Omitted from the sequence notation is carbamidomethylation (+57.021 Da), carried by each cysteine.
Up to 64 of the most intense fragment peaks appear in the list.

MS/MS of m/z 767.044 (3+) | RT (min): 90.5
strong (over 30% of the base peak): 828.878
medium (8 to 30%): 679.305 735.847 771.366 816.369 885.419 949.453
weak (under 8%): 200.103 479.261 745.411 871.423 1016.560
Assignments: 200.103 [internal QA]; 679.305 [b12++]; 735.847 [b13++]; 771.366 [b14++]; 816.369 [b8]; 828.878 [b15++]; 885.419 [b16++]; 949.453 [b17++]
Putative peptide: KLEGDASDFHEQIADLQAQIA
Confidence in the match: 0.90
Also possible: -
Elemental formula: C99H155N27O36
Calculated monoisotopic mass: 2298.1128 Da
Cleavages seen: 7 of 20
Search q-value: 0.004
Precursor neutral mass: 2298.110 Da
Order taken from the database: K1-D8, F9-Q12, A18-A21

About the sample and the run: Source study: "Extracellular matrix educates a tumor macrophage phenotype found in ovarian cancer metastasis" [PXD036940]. Origin (species): Homo sapiens. Sample details: clinical group: ovarian cancer metastasis; extract: ECM enrichment, urea solubilization, trypsin digest. The proteins were cleaved with trypsin. Tandem mass spectra were obtained on Q Exactive.